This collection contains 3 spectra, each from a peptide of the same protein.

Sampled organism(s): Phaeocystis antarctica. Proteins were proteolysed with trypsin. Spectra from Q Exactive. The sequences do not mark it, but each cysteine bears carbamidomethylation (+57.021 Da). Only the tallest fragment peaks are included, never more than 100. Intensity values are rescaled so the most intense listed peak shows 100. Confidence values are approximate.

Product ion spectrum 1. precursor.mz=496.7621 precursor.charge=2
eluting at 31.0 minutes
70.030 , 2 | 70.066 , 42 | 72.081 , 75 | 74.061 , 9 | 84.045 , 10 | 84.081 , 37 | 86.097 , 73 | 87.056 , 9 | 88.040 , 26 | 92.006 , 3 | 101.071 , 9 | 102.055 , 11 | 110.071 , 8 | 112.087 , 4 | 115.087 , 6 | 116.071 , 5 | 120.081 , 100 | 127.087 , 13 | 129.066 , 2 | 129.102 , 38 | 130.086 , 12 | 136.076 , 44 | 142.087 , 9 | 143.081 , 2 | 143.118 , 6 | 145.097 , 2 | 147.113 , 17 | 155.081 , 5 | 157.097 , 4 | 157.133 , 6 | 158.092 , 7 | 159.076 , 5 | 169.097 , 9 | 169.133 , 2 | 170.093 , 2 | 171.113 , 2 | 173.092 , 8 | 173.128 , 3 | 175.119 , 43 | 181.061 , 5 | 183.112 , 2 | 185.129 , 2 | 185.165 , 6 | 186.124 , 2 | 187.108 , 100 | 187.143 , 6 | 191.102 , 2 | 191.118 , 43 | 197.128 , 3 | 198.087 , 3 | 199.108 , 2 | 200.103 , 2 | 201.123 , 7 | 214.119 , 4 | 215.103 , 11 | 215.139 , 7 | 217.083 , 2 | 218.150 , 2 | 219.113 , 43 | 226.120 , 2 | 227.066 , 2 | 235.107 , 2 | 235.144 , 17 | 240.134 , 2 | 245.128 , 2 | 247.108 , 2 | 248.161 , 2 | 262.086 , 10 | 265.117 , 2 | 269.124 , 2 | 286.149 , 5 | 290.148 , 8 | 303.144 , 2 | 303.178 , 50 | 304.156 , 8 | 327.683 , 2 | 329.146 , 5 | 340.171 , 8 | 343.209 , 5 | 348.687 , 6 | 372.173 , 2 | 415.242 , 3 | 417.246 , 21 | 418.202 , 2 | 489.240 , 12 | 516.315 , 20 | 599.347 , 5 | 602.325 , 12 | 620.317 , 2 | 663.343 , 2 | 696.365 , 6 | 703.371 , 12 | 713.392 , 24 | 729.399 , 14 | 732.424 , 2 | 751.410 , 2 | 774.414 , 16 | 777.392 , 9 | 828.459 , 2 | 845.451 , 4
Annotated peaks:
175.119  y1
303.178  y2
418.202  y3
489.240  y4
245.128  y4^2+
602.325  y5
703.371  y6
774.414  y7
845.451  y8
219.113  b2
290.148  b3
158.092  y1-17
286.149  y2-17
191.118  a2
74.061  T immonium
84.045  Q-17 immonium
86.097  L/I immonium
88.040  D immonium
101.071  Q immonium
112.087  R-17 immonium
120.081  F immonium
Assignment: FAATLADQR
Estimated confidence: very strong

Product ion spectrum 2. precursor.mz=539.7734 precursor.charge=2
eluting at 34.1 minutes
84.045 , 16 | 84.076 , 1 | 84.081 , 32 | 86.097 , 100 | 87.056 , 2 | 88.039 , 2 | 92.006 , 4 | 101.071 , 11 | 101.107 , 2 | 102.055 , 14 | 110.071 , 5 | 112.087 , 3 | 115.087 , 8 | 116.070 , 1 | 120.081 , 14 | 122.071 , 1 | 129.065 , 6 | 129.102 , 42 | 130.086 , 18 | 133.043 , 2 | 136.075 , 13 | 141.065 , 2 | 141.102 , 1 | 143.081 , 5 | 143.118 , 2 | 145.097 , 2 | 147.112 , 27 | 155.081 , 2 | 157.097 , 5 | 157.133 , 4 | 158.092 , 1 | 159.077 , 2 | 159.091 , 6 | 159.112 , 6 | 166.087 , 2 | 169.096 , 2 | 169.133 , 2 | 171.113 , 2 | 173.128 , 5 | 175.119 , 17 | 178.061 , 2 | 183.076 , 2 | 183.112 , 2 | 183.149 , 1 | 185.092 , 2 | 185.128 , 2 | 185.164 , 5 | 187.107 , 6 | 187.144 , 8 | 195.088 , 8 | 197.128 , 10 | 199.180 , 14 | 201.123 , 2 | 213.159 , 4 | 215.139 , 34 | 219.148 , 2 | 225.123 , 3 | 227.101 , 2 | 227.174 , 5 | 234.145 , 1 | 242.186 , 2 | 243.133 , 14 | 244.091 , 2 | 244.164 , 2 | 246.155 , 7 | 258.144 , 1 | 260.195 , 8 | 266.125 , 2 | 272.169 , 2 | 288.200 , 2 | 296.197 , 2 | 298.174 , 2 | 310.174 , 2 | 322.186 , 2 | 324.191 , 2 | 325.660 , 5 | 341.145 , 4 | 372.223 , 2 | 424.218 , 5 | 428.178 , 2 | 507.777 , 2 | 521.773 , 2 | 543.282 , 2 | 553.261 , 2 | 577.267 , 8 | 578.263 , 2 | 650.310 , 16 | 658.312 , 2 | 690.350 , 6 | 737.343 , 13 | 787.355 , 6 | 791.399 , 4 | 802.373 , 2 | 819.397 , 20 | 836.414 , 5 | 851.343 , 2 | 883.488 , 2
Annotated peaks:
147.112  y1
310.174  y2
424.218  y3
553.261  y4
650.310  y5
325.660  y5^2+
737.343  y6
836.414  y7
243.133  b2
129.102  y1-18
130.086  y1-17
225.123  b2-18
324.191  b3-18
102.055  a1
215.139  a2
157.097  internal SP-28
159.112  internal VS-28
169.096  internal VS-18
185.092  internal SP
185.164  internal LV-28
187.107  internal VS
213.159  internal LV
227.101  internal PE
244.091  internal EN
341.145  internal PEN
428.178  internal SPEN
84.045  E-18 immonium
84.081  K-17 immonium
86.097  L/I immonium
87.056  N immonium
101.107  K immonium
136.075  Y immonium
Assignment: ELVSPENYK
Estimated confidence: very strong

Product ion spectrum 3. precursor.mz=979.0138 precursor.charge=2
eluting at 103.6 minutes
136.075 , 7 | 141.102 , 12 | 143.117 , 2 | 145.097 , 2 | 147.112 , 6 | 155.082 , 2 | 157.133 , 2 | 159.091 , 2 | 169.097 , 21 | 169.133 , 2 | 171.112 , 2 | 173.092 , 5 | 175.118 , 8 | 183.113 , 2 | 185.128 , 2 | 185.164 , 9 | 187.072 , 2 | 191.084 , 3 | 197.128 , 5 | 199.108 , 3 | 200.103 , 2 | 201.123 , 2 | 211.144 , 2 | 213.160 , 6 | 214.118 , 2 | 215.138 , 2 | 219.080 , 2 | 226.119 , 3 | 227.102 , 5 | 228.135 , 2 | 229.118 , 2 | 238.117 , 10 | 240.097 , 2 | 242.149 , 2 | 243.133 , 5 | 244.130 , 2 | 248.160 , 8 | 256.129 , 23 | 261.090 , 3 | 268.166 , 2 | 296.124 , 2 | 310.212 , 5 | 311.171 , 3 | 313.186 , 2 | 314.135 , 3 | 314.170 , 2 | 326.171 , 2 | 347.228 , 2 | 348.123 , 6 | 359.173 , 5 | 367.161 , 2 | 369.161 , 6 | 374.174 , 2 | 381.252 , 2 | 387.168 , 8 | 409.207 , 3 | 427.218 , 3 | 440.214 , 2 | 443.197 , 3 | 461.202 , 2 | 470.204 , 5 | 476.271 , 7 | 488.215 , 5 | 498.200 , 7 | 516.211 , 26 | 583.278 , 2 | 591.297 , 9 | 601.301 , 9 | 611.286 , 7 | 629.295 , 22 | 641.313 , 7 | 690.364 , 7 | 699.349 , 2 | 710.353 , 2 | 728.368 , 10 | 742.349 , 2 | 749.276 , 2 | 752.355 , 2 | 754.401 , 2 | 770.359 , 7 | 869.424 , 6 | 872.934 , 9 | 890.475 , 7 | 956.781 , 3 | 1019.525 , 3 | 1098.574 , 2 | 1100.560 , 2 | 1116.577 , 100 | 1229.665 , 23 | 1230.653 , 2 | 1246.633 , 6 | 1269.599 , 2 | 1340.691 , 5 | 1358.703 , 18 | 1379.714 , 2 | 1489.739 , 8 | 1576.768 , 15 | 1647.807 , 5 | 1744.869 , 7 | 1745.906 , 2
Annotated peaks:
147.112  y1
248.160  y2
347.228  y3
476.271  y4
591.297  y5
690.364  y6
890.475  y8
1019.525  y9
1116.577  y10
1229.665  y11
1358.703  y12
1489.739  y13
1576.768  y14
1647.807  y15
1744.869  y16
872.934  y16^2+
213.160  b2
310.212  b3
381.252  b4
728.368  b7
1098.574  y10-18
1340.691  y12-18
710.353  b7-18
185.164  a2
141.102  internal PA-28
169.097  internal PA
183.113  internal SI-18
191.084  internal SM-28
199.108  internal PE-28
201.123  internal SI
211.144  internal LP
215.138  internal EL-28
219.080  internal SM
227.102  internal PE
229.118  internal EV
238.117  internal PAS-18
243.133  internal EL
256.129  internal PAS
261.090  internal ME
296.124  internal PES-18
314.135  internal PES
348.123  internal SME
374.174  internal MEL
387.168  internal PASM
427.218  internal LPES
461.202  internal SMEL
516.211  internal PASME
629.295  internal PASMEL
641.313  internal PESIVD
Assignment: VLPASMELPESIVDEVTK
Estimated confidence: very strong

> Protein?
peptidylprolyl isomerase (PANT1444_LOCUS20519, A0A7S0I4M1).

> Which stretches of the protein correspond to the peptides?
VLPASMELPESIVDEVTK (361-378), FAATLADQR (381-389), ELVSPENYK (400-408).

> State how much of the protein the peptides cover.
In residues: 36 of 547, or 7%.